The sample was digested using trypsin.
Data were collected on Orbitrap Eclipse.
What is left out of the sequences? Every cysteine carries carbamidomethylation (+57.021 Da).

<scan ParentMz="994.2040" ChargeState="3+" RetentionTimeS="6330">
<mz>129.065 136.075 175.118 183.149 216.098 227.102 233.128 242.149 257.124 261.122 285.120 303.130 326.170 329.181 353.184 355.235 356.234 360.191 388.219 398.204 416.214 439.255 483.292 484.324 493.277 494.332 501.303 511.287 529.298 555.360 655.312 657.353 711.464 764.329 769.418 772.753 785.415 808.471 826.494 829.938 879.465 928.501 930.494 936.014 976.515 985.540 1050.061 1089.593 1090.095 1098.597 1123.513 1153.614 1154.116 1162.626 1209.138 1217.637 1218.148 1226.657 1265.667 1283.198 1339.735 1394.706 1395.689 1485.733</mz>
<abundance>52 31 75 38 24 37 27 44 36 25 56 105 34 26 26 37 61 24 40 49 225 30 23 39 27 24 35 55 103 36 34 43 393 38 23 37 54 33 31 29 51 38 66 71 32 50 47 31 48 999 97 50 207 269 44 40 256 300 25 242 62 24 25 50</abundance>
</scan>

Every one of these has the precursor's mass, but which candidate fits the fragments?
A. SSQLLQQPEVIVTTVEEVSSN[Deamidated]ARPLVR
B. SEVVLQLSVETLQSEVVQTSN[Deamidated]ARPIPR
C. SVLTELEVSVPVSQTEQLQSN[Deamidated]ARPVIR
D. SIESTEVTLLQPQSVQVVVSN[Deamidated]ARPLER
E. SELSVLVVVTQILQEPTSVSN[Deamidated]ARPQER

A; SSQLLQQPEVIVTTVEEVSSN[Deamidated]ARPLVR.

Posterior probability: 0.98
Annotation: y1 (175.118), int. SQ (216.098), int. PE (227.102), int. QL (242.149), int. QQ (257.124), b3-H2O (285.120), b3 (303.130), int. PEV (326.170), int. SQL (329.181), int. QLL (355.235), y6^2 (356.234), a4 (388.219), b4-H2O (398.204), b4 (416.214), int. PEVI (439.255), int. QLLQ (483.292), y4 (484.324), a5 (501.303), b5-H2O (511.287), b5 (529.298), b6 (657.353), y6 (711.464), b7 (785.415), y7 (826.494), y15^2 (829.938), y16^2 (879.465), y17^2 (936.014), y18^2 (985.540), y19^2 (1050.061), y20-H2O^2 (1089.593), y20-H2O^2 M+1 (1090.095), y20^2 (1098.597), y21-H2O^2 (1153.614), y21-NH3^2 (1154.116), y21^2 (1162.626), y22-NH3^2 (1218.148), y22^2 (1226.657), y23^2 (1283.198), y24^2 (1339.735)